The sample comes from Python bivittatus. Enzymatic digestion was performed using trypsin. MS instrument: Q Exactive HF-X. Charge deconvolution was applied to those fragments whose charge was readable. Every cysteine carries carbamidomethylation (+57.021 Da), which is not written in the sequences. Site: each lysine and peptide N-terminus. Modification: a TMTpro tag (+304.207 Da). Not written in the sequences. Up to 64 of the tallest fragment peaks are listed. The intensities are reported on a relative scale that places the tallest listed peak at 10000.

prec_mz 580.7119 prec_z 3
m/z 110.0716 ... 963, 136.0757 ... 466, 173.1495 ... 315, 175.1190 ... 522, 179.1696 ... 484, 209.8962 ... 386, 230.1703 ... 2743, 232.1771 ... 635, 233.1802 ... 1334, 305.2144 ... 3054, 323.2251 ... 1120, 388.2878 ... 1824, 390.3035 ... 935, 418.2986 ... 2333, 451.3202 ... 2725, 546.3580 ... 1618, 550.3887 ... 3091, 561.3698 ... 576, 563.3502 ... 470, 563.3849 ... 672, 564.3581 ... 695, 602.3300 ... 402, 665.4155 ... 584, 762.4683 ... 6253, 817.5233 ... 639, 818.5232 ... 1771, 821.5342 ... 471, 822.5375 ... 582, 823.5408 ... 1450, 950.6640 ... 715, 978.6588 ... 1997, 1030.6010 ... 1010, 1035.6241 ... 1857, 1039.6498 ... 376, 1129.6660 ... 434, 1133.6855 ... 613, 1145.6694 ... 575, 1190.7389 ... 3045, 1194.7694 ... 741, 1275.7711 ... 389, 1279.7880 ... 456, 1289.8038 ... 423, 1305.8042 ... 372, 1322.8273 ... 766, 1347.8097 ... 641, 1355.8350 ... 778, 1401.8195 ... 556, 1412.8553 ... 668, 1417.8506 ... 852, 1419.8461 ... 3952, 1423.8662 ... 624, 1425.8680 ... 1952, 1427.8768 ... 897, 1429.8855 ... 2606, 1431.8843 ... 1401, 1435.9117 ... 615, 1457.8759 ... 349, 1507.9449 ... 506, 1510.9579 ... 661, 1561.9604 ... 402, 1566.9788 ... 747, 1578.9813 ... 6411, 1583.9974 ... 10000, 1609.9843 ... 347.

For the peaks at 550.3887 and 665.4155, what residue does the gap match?
Observed difference: 115.0268. Matching residue: aspartate (D). Residue mass: 115.0269.

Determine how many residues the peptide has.
Number of residues: 7.

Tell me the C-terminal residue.
K, that is, lysine.

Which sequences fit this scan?
LQKPDVK 99%

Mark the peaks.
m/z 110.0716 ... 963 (?), 136.0757 ... 466 (?), 173.1495 ... 315 (?), 175.1190 ... 522 (?), 179.1696 ... 484 (?), 209.8962 ... 386 (?), 230.1703 ... 2743 (?), 232.1771 ... 635 (?), 233.1802 ... 1334 (?), 305.2144 ... 3054 (cleaved tag), 323.2251 ... 1120 (?), 388.2878 ... 1824 (?), 390.3035 ... 935 (a1+), 418.2986 ... 2333 (b1+), 451.3202 ... 2725 (y1+), 546.3580 ... 1618 (b2+), 550.3887 ... 3091 (y2+), 561.3698 ... 576 (?), 563.3502 ... 470 (?), 563.3849 ... 672 (?), 564.3581 ... 695 (?), 602.3300 ... 402 (?), 665.4155 ... 584 (y3+), 762.4683 ... 6253 (y4+), 817.5233 ... 639 (?), 818.5232 ... 1771 (?), 821.5342 ... 471 (?), 822.5375 ... 582 (?), 823.5408 ... 1450 (?), 950.6640 ... 715 (a3+), 978.6588 ... 1997 (b3+), 1030.6010 ... 1010 (?), 1035.6241 ... 1857 (?), 1039.6498 ... 376 (?), 1129.6660 ... 434 (?), 1133.6855 ... 613 (?), 1145.6694 ... 575 (?), 1190.7389 ... 3045 (b5+), 1194.7694 ... 741 (y5+), 1275.7711 ... 389 (?), 1279.7880 ... 456 (?), 1289.8038 ... 423 (b6+), 1305.8042 ... 372 (y6-NH3+), 1322.8273 ... 766 (y6+), 1347.8097 ... 641 (?), 1355.8350 ... 778 (?), 1401.8195 ... 556 (?), 1412.8553 ... 668 (?), 1417.8506 ... 852 (?), 1419.8461 ... 3952 (?), 1423.8662 ... 624 (?), 1425.8680 ... 1952 (?), 1427.8768 ... 897 (?), 1429.8855 ... 2606 (?), 1431.8843 ... 1401 (?), 1435.9117 ... 615 (?), 1457.8759 ... 349 (?), 1507.9449 ... 506 (?), 1510.9579 ... 661 (?), 1561.9604 ... 402 (?), 1566.9788 ... 747 (?), 1578.9813 ... 6411 (?), 1583.9974 ... 10000 (?), 1609.9843 ... 347 (?).

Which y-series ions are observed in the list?
y1, y2, y3, y4, y5 and y6.

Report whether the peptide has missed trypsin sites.
No, none.

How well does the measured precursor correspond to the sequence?
theoretical_mz=580.7115; error=+0.7 ppm.

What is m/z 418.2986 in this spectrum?
Ion b1+ is the peak at m/z 418.2986: the first residue (L), charge 1+.